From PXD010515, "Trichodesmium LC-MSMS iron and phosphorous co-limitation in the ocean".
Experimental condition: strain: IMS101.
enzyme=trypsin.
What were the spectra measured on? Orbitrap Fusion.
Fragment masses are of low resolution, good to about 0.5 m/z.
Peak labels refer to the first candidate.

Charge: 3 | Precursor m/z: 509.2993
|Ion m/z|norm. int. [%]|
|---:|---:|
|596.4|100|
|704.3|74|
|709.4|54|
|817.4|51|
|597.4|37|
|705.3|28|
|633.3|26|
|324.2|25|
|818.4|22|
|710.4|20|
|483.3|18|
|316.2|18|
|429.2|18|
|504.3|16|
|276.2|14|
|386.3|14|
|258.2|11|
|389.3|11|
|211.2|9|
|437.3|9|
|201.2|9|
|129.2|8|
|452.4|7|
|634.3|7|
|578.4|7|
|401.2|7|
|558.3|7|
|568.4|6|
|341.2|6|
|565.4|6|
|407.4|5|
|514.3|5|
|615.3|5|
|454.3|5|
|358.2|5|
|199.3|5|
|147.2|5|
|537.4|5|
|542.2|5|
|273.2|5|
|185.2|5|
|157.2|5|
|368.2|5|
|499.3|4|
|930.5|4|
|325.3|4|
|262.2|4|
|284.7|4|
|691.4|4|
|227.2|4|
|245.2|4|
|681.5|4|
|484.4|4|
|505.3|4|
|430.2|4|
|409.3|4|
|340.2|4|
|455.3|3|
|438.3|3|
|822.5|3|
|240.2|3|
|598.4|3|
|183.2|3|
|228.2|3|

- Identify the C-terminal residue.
  Lysine, written K.

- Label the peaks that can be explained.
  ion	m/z
y1	147.2
y2	276.2
y3	389.3
y4	504.3
y5	633.3
y6	704.3
y7	817.4
y7++	409.3
y8	930.5
b3	273.2
b5	483.3
b6	596.4
b7	709.4
b8	822.5
y2-H2O	258.2
y5-H2O	615.3
b6-H2O	578.4
a3	245.2
b5 isotope	484.4
y4 isotope	505.3
b6 isotope	597.4
y5 isotope	634.3
y6 isotope	705.3
b7 isotope	710.4
y7 isotope	818.4

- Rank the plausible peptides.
  SGKPLLILAEDIEK [98%]